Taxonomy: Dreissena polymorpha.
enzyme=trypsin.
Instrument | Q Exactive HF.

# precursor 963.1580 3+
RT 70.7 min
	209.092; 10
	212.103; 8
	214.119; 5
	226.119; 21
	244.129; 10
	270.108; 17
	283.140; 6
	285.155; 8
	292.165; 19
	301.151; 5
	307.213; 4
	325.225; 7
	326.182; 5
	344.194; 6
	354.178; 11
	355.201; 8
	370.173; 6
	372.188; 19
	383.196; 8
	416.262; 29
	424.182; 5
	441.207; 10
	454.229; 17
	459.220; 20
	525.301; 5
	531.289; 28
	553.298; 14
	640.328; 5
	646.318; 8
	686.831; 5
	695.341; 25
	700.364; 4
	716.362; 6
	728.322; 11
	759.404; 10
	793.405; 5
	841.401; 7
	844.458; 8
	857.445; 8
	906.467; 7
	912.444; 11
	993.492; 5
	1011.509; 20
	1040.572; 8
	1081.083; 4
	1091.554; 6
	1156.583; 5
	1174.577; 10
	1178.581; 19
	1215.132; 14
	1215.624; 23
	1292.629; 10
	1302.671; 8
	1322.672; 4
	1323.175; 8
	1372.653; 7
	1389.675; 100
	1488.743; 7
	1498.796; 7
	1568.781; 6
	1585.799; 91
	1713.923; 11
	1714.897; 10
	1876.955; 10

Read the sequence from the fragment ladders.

The 3+ precursor at m/z 963.1580 corresponds to a neutral mass of 2886.452 Da.

Here is the y series, read from the C-terminus and starting from water plus a proton (19.018):
y? 416.262: +397.244 = unidentified residues
y? 531.289: +115.027 = D
y? 646.318: +115.029 = D
y? 759.404: +113.086 = L/I
y? 906.467: +147.063 = F
y? 1091.554: +185.087 = perhaps A + N, or G + Q (order unknown)
y? 1178.581: +87.027 = S
y? 1292.629: +114.048 = N
y? 1389.675: +97.046 = P
y? 1488.743: +99.068 = V
y? 1585.799: +97.056 = P
y? 1876.955: +291.156 = perhaps K + Y (order unknown)
Beyond the last y ion, up to the whole peptide (MH+): 1010.50 = unidentified residues

b-ion ladder, read starting at the N-terminus, from a single proton (1.007):
b2 244.129: +243.122 = perhaps D + K, or R + S (order unknown)
b3 301.151: +57.022 = G
b4 372.188: +71.037 = A
b5 459.220: +87.032 = S
b? 728.322: +269.102 = unidentified residues
b? 841.401: +113.079 = L/I
b? 912.444: +71.043 = A
b? 1011.509: +99.065 = V
b? 1174.577: +163.068 = Y
b? 1302.671: +128.094 = K
b? 1498.796: +196.125 = perhaps P + V (order unknown)

From these steps alone: [gap 243.122]GAS[gap 269.102]LAVYKPVPNS[gap 185.087]FLDD[gap 397.244]. I and L are not distinguished.

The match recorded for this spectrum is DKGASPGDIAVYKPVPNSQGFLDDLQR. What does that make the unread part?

DK weighs 243.122, for the gap of 243.122.
PGD weighs 269.101, for the gap of 269.102.
QG weighs 185.080, for the gap of 185.087.
LQR weighs 397.244, for the gap of 397.244.
Peptide mass: 2886.451 Da (calculated).

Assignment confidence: 99%
Ion assignments: 212.10 is internal-PN; 226.12 is b2-H2O; 244.13 is b2; 270.11 is internal-PGD; 283.14 is b3-H2O; 292.17 is internal-YK; 301.15 is b3; 325.23 is internal-KPV; 344.19 is a4; 354.18 is b4-H2O; 372.19 is b4; 416.26 is y3; 441.21 is b5-H2O; 454.23 is internal-PGDIA; 459.22 is b5; 531.29 is y4; 553.30 is internal-PGDIAV; 646.32 is y5; 686.83 is y12-NH3(2+); 695.34 is y12(2+); 700.36 is b14(2+); 728.32 is b8; 759.40 is y6; 793.41 is y14(2+); 841.40 is b9; 857.45 is y15(2+); 906.47 is y7; 912.44 is b10; 993.49 is b11-H2O; 1011.51 is b11; 1091.55 is y9; 1174.58 is b12; 1178.58 is y10; 1215.13 is y22(2+); 1215.62 is y22(2+) 13C; 1292.63 is y11; 1302.67 is b13; 1322.67 is y25(2+); 1323.18 is y25(2+) 13C; 1372.65 is y12-NH3; 1389.68 is y12; 1488.74 is y13; 1498.80 is b15; 1568.78 is y14-NH3; 1585.80 is y14; 1876.96 is y16